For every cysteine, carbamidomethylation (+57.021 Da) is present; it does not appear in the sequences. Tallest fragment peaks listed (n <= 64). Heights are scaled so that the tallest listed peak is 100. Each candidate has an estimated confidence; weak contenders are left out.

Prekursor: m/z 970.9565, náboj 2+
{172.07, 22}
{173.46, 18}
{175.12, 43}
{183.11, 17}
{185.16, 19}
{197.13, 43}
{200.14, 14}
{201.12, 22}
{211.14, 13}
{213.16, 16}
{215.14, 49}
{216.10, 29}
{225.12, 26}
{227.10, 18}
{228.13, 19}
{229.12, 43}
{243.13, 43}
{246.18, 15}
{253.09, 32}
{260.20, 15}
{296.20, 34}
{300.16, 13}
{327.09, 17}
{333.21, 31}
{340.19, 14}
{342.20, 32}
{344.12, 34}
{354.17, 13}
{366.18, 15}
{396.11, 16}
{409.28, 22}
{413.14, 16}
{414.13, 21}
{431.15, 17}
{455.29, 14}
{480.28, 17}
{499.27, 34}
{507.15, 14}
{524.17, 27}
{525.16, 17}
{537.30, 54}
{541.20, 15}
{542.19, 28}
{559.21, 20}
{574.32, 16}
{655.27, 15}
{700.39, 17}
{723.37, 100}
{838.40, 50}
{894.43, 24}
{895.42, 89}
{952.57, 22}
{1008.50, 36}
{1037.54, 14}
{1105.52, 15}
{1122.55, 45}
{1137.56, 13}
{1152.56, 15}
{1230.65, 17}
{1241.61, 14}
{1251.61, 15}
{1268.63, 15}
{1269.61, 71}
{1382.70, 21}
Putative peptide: NGGDSQIFNLGNGEGFSVK selected as M+1 (confidence 0.90)
Matched intensity: 28%
Backbone bonds with an ion: 11 of 18
Observed mass: 1939.898 Da (M+1 peak)
Peak labels: 172.07 b2; 246.18 y2; 327.09 b4-NH3; 333.21 y3; 344.12 b4; 413.14 b5-H2O; 414.13 b5-NH3; 431.15 b5; 480.28 y4; 537.30 y5; 541.20 b6-H2O; 542.19 b6-NH3; 559.21 b6; 655.27 b7-NH3; 723.37 y7; 894.43 y9; 1251.61 y12-NH3; 1268.63 y12

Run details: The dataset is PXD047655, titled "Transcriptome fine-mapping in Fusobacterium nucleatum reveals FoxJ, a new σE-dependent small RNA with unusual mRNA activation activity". The analysed material came from Fusobacterium nucleatum subsp. nucleatum ATCC 23726. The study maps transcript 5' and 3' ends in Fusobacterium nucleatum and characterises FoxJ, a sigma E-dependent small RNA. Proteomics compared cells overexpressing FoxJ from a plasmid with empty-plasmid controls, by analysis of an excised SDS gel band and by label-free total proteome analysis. Recorded for this sample: strain: ATCC 23726; material: cells; genome: NZ_CP028109.1. The enzyme used for digestion was trypsin. Spectra from Orbitrap Fusion, fragmentation method HCD.